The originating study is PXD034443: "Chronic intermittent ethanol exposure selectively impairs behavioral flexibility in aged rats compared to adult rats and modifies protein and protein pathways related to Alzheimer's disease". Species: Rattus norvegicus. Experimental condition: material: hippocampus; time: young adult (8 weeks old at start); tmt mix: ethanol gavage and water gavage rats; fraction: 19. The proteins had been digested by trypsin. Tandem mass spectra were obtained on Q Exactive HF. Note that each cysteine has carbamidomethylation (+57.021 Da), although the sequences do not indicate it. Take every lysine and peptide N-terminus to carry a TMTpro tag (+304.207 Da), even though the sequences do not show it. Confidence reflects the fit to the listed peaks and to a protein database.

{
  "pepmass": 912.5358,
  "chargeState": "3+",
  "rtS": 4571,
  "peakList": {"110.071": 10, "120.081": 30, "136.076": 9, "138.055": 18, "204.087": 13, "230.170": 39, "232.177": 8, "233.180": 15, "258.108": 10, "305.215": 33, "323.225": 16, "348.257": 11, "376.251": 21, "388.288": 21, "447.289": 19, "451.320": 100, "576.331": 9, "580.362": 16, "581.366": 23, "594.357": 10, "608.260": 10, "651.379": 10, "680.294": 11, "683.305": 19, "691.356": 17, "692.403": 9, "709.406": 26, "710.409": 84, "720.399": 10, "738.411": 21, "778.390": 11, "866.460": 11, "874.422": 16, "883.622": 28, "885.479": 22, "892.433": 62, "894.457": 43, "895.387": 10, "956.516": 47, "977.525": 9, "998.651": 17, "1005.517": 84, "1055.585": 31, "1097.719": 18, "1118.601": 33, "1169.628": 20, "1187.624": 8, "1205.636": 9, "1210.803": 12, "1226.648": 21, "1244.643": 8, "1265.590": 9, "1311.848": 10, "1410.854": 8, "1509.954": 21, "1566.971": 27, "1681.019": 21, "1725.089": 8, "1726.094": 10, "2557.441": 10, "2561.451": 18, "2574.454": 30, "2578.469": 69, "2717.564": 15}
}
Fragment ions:
451.320: y1
956.516: b7
305.215: intact tag
1055.585: b8
120.081: imm. F
883.622: y2
1566.971: y9
885.479: b6
1681.019: y10
1509.954: y8
376.251: b1
1226.648: b10
738.411: b5
1169.628: b9
447.289: b2
1097.719: y4
998.651: y3
1210.803: y5
348.257: a1
594.357: b3
720.399: b5-H2O
1311.848: y6
651.379: b4
Peptide candidates: {"AAFGSFAVNGPTTLVDKK": "very strong"}
PTMs: only the fixed ones
Calculated mass: 2734.5839 Da
Mass error: +0.6 ppm
Cleavages seen: 16 of 17
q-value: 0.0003
Taxon: Rattus norvegicus